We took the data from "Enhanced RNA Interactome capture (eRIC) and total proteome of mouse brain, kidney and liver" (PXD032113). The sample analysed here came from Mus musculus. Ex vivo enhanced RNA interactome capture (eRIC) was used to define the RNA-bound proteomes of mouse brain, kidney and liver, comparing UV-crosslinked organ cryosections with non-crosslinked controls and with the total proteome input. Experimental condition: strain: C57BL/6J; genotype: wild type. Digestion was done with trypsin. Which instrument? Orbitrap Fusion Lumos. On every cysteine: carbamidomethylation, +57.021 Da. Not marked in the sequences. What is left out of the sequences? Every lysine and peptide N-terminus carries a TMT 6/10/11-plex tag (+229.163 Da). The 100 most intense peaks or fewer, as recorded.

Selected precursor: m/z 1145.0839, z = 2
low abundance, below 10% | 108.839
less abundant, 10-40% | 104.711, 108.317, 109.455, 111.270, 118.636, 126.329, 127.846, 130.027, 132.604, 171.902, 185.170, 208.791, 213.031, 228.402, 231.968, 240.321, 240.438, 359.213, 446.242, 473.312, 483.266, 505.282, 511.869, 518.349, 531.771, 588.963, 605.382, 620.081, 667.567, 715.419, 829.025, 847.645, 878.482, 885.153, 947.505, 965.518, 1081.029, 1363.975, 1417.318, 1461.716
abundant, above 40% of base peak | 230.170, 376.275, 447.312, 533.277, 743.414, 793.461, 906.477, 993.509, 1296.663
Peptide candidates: {"ESSPLYSPGFSDSTSAAK": 0.99}
Mods: only the fixed ones
Chemical formula: C95[13C]8H159N21[15N]2O35
Theoretical neutral mass: 2288.1578 Da
Share of listed intensity explained: 60%
Bond coverage: 11 of 17
Marked peaks: 230.170: intact tag; 359.213: b1; 376.275: y1; 446.242: b2; 447.312: y2; 505.282: a3; 518.349: y3; 533.277: b3; 605.382: y4; 715.419: a5; 743.414: b5; 793.461: y6; 878.482: a6; 906.477: b6; 965.518: a7; 993.509: b7; 1296.663: y11